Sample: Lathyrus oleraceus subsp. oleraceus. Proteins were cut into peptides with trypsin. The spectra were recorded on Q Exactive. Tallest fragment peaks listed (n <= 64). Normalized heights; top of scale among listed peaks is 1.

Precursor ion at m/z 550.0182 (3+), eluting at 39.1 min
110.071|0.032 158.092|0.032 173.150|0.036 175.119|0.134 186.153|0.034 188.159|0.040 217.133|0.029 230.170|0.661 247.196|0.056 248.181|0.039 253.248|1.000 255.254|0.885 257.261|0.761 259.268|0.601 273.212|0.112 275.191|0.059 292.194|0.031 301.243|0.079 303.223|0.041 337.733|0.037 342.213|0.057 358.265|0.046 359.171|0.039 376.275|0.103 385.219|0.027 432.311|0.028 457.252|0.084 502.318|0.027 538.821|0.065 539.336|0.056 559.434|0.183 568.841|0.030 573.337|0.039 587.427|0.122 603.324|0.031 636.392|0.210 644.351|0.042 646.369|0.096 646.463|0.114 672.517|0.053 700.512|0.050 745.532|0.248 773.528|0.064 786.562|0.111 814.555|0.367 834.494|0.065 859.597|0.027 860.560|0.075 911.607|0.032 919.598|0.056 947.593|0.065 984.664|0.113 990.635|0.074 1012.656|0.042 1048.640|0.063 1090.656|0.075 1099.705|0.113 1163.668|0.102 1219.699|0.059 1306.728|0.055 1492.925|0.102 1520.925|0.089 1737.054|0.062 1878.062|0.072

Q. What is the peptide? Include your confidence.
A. (tmt)-K(tmt)LNPTPYK(tmt)
Estimated confidence: 0.99

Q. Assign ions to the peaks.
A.
tag ion 230.170
y1-H2O 358.265
y1 376.275
y2 539.336
a1 559.434
b1 587.427
y3 636.392
a2 672.517
b2 700.512
a3 786.562
b3 814.555
y5 834.494
b4 911.607
a5 984.664
b5 1012.656